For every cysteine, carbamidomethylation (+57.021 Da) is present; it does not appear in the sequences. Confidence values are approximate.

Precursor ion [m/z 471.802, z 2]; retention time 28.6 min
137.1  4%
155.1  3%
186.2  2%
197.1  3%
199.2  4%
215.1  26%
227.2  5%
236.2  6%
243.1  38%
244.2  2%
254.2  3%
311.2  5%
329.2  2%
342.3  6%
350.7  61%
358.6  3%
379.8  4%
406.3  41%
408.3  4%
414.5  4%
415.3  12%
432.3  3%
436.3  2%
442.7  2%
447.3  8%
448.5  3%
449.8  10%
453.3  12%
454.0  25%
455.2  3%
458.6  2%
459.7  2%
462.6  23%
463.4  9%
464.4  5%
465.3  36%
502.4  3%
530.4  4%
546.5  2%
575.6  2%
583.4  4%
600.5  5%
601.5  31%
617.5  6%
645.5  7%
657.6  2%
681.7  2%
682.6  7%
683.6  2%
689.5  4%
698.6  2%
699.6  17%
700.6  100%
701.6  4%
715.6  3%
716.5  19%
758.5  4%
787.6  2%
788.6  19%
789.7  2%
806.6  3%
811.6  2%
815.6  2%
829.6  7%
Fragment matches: 215.1 is a2 | 243.1 is b2 | 254.2 is y2 | 342.3 is b3 | 350.7 is y6(2+) | 415.3 is y7(2+) | 465.3 is y4 | 583.4 is y5-H2O | 601.5 is y5 | 682.6 is y6-H2O | 689.5 is b6 | 700.6 is y6 | 701.6 is y6+i | 788.6 is b7 | 789.7 is b7+i | 811.6 is y7-H2O | 829.6 is y7
First choice: LEVK(+8)PNVK(+8), 0.99
Theoretical neutral mass: 941.5881 Da; Share of listed intensity explained: 55%; Backbone bonds with an ion: 6 of 7; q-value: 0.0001; Protein: NADP-dependent malic enzyme, malate dehydrogenase (maeB, A0A0H3K8Z1); Protein's organism: Staphylococcus aureus

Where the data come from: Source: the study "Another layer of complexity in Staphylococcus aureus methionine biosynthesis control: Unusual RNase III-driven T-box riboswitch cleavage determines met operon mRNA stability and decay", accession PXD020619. organism=Staphylococcus aureus subsp. aureus str. Newman. Proteolysis: trypsin. Frag. method: CID. The fragment scans are low resolution (about ±0.5 m/z).